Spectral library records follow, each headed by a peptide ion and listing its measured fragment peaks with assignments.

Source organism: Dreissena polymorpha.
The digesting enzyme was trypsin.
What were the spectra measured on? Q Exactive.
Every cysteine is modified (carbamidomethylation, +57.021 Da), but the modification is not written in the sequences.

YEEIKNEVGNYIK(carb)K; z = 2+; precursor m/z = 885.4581
422.156 <10000> (b3)
293.113 <8267> (b2)
129.102 <8242> (y1-H2O)
136.076 <5444> (immonium Y)
863.953 <4524>
265.118 <4031> (a2)
1064.574 <3718>
318.214 <3457> (y2)
275.208 <3350>
1192.669 <3247>
127.087 <2341>
890.435 <2264>
301.188 <2097> (y2-NH3)
1090.549 <2028> (y9-NH3)
175.119 <1976>
933.433 <1879>
722.417 <1710>
147.113 <1685> (y1)
876.944 <1643> (prec-NH3^2+)
1107.567 <1587> (y9)
1235.683 <1552> (y10)
1218.640 <1531> (y10-NH3)
535.242 <1483> (b4)
821.492 <1415>
1176.542 <1412> (b10)
242.186 <1398> (int. IK)
916.418 <1346>
918.460 <1333>
868.429 <1224>
1005.487 <1197> (b8)
765.425 <1175> (y6)
777.379 <1099> (b6)
709.347 <1066>
1339.617 <1038> (b11)
130.086 <1025> (y1-NH3)
906.419 <1013> (b7)
842.463 <1011>
950.530 <1003>
507.243 <991> (a4)
748.398 <982> (y6-NH3)
1047.535 <964>
847.464 <928> (y7-NH3)
989.498 <924>
876.405 <872>
1177.567 <829>
652.320 <827>
1452.689 <815> (b12)
1469.727 <806>
388.291 <801>
431.294 <792> (y3)
259.092 <791> (int. EE)
993.528 <790> (y8)
335.132 <770> (int. GNY)
1032.510 <754>
1025.474 <740>
1434.773 <739>
214.642 <722>
840.386 <718>
976.497 <716>
718.384 <680>
257.196 <673>
805.384 <672>
596.839 <666>
914.424 <664>
Confidence in the match: 0.85